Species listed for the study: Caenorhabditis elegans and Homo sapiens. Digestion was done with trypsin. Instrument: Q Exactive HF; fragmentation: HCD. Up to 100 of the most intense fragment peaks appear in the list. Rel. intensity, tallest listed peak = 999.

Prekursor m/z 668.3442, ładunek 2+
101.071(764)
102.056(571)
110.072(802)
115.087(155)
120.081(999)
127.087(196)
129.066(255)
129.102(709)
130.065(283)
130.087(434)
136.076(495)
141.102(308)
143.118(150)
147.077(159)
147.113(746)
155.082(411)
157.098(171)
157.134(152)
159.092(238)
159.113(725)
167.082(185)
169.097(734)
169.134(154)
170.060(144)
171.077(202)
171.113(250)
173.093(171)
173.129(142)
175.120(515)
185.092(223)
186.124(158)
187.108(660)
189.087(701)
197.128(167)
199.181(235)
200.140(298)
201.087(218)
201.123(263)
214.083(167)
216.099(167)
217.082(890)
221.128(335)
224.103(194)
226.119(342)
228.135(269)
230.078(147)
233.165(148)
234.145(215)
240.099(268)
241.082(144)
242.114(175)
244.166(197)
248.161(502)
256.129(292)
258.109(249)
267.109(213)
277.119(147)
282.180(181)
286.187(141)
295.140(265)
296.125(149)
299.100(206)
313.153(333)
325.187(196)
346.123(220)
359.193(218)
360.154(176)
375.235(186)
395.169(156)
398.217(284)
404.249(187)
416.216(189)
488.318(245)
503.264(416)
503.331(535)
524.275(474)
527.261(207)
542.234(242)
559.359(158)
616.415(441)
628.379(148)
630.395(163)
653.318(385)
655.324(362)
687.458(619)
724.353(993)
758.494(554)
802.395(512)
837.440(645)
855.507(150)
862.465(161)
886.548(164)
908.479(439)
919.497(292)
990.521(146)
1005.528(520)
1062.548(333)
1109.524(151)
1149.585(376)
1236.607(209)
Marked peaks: 147.113 -> y1, 248.161 -> y2, 524.275 -> y4, 653.318 -> y5, 724.353 -> y6, 837.440 -> y7, 908.479 -> y8, 1005.528 -> y9, 503.264 -> y9(2+), 1062.548 -> y10, 1149.585 -> y11, 1236.607 -> y12, 187.108 -> b2, 129.102 -> y1-H2O, 130.087 -> y1-NH3, 359.193 -> y3-H2O, 169.097 -> b2-H2O, 256.129 -> b3-H2O, 313.153 -> b4-H2O, 159.113 -> a2, 224.103 -> int. SGP-H2O, 226.119 -> int. GPA, 242.114 -> int. SGP, 282.180 -> int. PAL, 102.056 -> immonium E, 120.081 -> immonium F
Assignment: VSSGPALAEFETK (prob. 0.99)
Precursor mass error: +1.5 ppm
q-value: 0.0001